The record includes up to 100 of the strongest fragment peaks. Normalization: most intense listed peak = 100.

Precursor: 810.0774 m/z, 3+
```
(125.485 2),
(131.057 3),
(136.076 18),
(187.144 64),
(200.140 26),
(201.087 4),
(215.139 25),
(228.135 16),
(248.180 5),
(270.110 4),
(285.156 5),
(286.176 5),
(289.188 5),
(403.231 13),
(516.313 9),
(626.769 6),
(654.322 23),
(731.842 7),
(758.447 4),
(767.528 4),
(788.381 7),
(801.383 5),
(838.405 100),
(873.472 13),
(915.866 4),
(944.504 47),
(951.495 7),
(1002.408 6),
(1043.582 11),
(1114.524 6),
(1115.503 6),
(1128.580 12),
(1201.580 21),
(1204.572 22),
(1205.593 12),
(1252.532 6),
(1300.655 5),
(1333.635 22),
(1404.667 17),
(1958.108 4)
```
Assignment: NIGVQTLMDGVVSYLPSPSEGHK
Est. probability: 90%
Calculated mass: 2427.2104 Da
Precursor mass error: -0.0 ppm
Bond coverage: 7 of 22
Stretches of unproven order: N1-I2, V4-V11, S13-Y14, P16-S17, P18-K23
Fragment annotation: 838.405 y8, 187.144 TL-28 internal, 200.140 a2, 215.139 TL internal, 654.322 y6, 1201.580 y11, 136.076 immonium Y, 228.135 b2, 1128.580 b11, 951.495 y9, 1300.655 y12, 285.156 b3, 286.176 VVS internal

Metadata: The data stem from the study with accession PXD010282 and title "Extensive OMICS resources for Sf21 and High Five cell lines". Organisms in this study: Spodoptera frugiperda and Trichoplusia ni. Sample details: strain: High Five; material: cells; extract: tryptic peptides, high pH reversed-phase prefractionated; method: MaxQuant Andromeda peak list, HCD FTMS. For digestion, trypsin was used. Fragments with a clear isotope pattern were recalculated as singly charged ions.